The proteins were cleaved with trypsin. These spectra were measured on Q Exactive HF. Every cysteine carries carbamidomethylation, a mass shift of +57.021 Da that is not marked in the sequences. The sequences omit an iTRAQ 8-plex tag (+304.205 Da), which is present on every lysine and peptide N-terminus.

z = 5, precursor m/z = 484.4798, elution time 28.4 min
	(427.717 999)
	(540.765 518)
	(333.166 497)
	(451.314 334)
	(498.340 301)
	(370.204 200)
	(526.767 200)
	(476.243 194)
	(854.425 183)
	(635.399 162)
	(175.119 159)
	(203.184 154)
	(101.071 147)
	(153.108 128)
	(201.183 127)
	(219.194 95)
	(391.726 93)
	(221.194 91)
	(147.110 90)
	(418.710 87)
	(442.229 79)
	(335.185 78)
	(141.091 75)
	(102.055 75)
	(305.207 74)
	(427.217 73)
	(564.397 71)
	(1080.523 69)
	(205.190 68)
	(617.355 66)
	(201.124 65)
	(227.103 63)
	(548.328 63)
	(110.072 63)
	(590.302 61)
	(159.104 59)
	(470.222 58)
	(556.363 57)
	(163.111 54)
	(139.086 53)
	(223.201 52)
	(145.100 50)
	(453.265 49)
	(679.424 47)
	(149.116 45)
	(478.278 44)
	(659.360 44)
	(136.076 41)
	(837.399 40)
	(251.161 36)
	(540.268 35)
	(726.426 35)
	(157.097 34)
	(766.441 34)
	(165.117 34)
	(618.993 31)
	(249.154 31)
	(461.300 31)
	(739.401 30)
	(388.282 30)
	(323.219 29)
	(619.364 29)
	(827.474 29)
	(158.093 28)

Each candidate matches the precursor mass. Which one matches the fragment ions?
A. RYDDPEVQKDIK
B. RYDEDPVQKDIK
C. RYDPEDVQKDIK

Best fit: A
b and y ions with a match: 13 for A, 10 for B and 10 for C.

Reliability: secure
Explained peaks: 101.071 (imm(Q)) | 102.055 (imm(E)) | 136.076 (imm(Y)) | 227.103 (int(PE)) | 370.204 (b3^2+) | 418.710 (b4-18^2+) | 427.717 (b4^2+) | 451.314 (y1) | 476.243 (b5^2+) | 540.765 (b6^2+) | 548.328 (int(KD)) | 556.363 (y4^2+) | 564.397 (y2) | 590.302 (b7^2+) | 618.993 (b10^3+) | 679.424 (y3) | 739.401 (b3) | 837.399 (b4-17) | 854.425 (b4) | 1080.523 (b6)